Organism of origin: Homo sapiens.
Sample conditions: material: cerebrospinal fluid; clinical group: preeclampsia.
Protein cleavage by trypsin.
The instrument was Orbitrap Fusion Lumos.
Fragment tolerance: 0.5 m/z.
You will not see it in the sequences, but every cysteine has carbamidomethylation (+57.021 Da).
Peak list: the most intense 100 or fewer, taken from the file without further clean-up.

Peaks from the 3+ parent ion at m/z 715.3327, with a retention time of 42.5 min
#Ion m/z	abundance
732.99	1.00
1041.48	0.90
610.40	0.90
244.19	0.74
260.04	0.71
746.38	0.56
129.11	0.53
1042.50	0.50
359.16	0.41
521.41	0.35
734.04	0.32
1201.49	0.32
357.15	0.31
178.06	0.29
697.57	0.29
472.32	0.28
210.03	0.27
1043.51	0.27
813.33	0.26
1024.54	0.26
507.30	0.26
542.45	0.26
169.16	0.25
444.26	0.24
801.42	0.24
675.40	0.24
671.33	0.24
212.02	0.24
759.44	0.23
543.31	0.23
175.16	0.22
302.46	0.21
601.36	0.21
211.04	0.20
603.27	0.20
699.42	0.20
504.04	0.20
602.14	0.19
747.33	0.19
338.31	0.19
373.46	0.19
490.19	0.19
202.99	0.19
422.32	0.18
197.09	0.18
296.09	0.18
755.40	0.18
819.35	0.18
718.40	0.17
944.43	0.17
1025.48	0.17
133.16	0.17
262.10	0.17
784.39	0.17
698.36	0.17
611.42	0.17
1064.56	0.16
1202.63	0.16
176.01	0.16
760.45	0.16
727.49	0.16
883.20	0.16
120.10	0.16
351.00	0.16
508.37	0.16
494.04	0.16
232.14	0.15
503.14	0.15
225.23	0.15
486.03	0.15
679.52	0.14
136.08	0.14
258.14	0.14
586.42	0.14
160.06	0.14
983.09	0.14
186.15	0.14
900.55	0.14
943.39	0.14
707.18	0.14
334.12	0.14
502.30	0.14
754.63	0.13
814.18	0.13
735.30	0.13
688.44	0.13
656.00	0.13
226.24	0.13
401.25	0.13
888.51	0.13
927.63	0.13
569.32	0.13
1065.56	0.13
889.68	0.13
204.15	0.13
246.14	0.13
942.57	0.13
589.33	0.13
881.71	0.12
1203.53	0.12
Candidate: SHAPNPAAPVCPCLEGFYR with an M+1 precursor, 0.90; alternatively TCLPAPGVEGGGCEGVLEEGR, 0.05
The evidence is split between these peptides.
Modifications: only the fixed ones
Molecular formula: C94H139N27O27S2
Theoretical neutral mass: 2141.9775 Da
Explained intensity: 28%
Bond coverage: 12 of 18
Observed mass: 2142.976 Da (M+1 peak)
Order not shown by the fragments: S1-A3, P4-N5, P6-A7, G16-Y18
Annotation, taking the likeliest candidate:
- y1, 175.16
- y5, 671.33
- y6, 784.39
- y7, 944.43
- y8, 1041.48
- y8²⁺, 521.41
- y9, 1201.49
- y9²⁺, 601.36
- y11²⁺, 699.42
- b3, 296.09
- b5, 507.30
- b7, 675.40
- b8, 746.38
- b9²⁺, 422.32
- b10, 942.57
- b15²⁺, 801.42
- b5-NH3, 490.19
- a8, 718.40
- a2 or b4²⁺, 197.09
- b7²⁺ or y2, 338.31
- immonium F, 120.10
- immonium Y, 136.08
- b8 iso1, 747.33
- y8 iso1, 1042.50
- y9 iso1, 1202.63